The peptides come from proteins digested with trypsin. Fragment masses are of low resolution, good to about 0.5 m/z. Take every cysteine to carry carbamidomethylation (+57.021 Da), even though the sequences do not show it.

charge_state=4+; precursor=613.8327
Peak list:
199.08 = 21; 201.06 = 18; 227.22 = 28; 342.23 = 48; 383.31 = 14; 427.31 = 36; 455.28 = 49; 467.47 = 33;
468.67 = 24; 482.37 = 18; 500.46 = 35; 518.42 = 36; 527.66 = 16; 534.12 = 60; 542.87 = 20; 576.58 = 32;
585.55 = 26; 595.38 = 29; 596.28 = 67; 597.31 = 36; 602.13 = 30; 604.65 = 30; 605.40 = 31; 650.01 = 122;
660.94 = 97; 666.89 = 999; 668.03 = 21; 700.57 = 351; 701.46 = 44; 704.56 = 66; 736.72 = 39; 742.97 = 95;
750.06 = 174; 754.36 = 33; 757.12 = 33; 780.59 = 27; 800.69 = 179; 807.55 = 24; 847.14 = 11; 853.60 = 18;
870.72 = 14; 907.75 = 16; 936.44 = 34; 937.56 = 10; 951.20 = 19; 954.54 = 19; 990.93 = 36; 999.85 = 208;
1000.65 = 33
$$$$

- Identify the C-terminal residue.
  It is lysine (K).

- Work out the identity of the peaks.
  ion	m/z
y11²⁺	576.58
y12²⁺ +F	650.01
y13²⁺ +T	700.57
y14²⁺ +V	750.06
y15²⁺ +T	800.69
y19²⁺	999.85
y19³⁺	666.89
y21³⁺ +DI	742.97
b3 +IID	342.23
b4 +I	455.28
b7 +PSD	754.36
b9 +VT	954.54
y19-H2O³⁺	660.94
b9-H2O	936.44
a2	199.08
b9-H2O isotope	937.56

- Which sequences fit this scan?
  IIDIPSDVTVTFDGNHVTVKGPK
Confidence: 0.99

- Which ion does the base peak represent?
  The ion at m/z 666.89 is y19³⁺, corresponding to the last 19 residues (PSDVTVTFDGNHVTVKGPK), charge 3+.